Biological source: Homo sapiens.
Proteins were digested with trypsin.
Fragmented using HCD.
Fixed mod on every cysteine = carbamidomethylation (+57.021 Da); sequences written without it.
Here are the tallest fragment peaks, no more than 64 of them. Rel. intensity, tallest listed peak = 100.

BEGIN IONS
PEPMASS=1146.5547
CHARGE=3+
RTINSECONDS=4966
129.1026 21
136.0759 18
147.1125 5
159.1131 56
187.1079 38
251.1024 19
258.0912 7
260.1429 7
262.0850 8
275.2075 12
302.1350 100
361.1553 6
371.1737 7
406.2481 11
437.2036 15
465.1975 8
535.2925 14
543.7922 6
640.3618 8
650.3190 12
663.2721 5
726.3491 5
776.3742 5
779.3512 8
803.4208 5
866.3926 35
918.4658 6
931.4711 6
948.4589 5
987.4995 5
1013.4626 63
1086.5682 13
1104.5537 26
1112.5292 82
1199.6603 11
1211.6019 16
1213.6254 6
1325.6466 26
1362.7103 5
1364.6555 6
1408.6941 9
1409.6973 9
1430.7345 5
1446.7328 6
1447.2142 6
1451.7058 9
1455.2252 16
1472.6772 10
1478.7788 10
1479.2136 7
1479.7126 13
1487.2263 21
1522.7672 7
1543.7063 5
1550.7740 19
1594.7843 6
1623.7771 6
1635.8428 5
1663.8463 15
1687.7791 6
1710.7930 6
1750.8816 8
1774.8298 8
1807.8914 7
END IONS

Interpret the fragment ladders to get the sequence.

The neutral mass of the precursor (m/z 1146.5547, 3+) is 3436.642 Da.

The y series goes from the C-terminus, and its starting value is water plus a proton (19.018):
y1 147.1125: +128.0947 = K
y2 275.2075: +128.0950 = K
y3 406.2481: +131.0406 = M
y4 535.2925: +129.0444 = E
y5 650.3190: +115.0265 = D
y6 779.3512: +129.0322 = E
y7 866.3926: +87.0414 = S
y8 1013.4626: +147.0700 = F
y9 1112.5292: +99.0666 = V
y10 1211.6019: +99.0727 = V
y11 1325.6466: +114.0447 = N
y12 1472.6772: +147.0306 = M(+15.99)
y13 1543.7063: +71.0291 = A
y15 1687.7791: +144.0728 = a gap that may be G + S (this step gives no order)
y16 1774.8298: +87.0507 = S
Subtract the last y ion from the whole peptide (MH+): 1662.82 = a stretch that the mass alone does not identify

The b series is read from the N-terminus and starts from a proton (1.007):
b2 187.1079: +186.1006 = a gap that may be S + V (this step gives no order)
b3 302.1350: +115.0271 = D
b4 465.1975: +163.0625 = Y
b 948.4589: +483.2614 = a stretch that the mass alone does not identify
b 1104.5537: +156.0948 = R
b 1451.7058: +347.1521 = a stretch that the mass alone does not identify
b 1550.7740: +99.0682 = V
b 1663.8463: +113.0723 = L/I
b 1750.8816: +87.0353 = S
b 1807.8914: +57.0098 = G

b 1807.8914 plus y 1543.7063 differs from the neutral mass plus two protons by 87.06 = S

Reading, N- to C-terminus: (186.1006 Da)DY(483.2614 Da)R(347.1521 Da)VLSGSAM[Oxidation]NVVFSEDEMKK (unresolved stretches are given as masses). Mass does not tell L from I, so L stands for either.

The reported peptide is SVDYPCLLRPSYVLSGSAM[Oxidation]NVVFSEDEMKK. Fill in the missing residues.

186.1006: SV, 186.100 by calculation
483.2614: PC[Carbamidomethyl]LL, 483.252 by calculation
347.1521: PSY, 347.148 by calculation
Its calculated mass is 3436.635 Da, and the precursor gives 3436.642.

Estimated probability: 99%
Explained peaks: 129.1026 y1-18, 136.0759 Y immonium, 147.1125 y1, 159.1131 a2, 187.1079 b2, 251.1024 internal-SY, 258.0912 internal-PC, 260.1429 internal-MK, 262.0850 internal-M[Oxidation]N, 275.2075 y2, 302.1350 b3, 361.1553 internal-M[Oxidation]NV, 371.1737 internal-PCL, 406.2481 y3, 437.2036 a4, 465.1975 b4, 535.2925 y4, 640.3618 internal-PCLLR, 650.3190 y5, 726.3491 b12(2+), 779.3512 y6, 866.3926 y7, 948.4589 b8, 1013.4626 y8, 1104.5537 b9, 1112.5292 y9, 1211.6019 y10, 1325.6466 y11, 1451.7058 b12, 1455.2252 y26-64(2+), 1472.6772 y12, 1479.7126 y13-64, 1487.2263 y26(2+), 1522.7672 a13, 1543.7063 y13, 1550.7740 b13, 1623.7771 y15-64, 1663.8463 b14, 1687.7791 y15, 1710.7930 y16-64, 1750.8816 b15, 1774.8298 y16, 1807.8914 b16